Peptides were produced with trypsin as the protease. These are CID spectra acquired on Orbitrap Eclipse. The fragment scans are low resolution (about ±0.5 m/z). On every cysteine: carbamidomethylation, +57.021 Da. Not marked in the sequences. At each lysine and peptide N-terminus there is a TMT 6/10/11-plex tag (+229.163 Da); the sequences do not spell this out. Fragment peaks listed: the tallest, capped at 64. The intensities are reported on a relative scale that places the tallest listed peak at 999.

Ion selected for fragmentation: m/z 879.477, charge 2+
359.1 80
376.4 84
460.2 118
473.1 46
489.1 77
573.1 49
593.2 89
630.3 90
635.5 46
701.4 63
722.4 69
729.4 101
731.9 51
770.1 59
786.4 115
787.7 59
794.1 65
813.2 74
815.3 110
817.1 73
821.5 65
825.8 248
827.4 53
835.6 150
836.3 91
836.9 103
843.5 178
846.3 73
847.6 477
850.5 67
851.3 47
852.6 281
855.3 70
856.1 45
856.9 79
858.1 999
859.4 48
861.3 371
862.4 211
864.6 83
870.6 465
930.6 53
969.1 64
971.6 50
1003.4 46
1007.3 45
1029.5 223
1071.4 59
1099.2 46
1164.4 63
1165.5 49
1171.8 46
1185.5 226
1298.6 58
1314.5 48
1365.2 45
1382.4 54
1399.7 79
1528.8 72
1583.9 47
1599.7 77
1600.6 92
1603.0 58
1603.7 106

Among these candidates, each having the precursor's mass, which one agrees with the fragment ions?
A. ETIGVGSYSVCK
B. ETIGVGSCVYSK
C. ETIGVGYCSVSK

Answer: A, ETIGVGSYSVCK. In terms of matched b and y ions, the counts are 15 for A, 13 for B and 13 for C.

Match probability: 0.99
Peak labels: 359.1 = b1, 376.4 = y1, 460.2 = b2, 593.2 = y9^2+, 630.3 = b4, 701.4 = a5, 722.4 = y4, 729.4 = b5, 786.4 = b6, 870.6 = parent-H2O^2+, 1029.5 = y7, 1185.5 = y9, 1298.6 = y10, 1399.7 = y11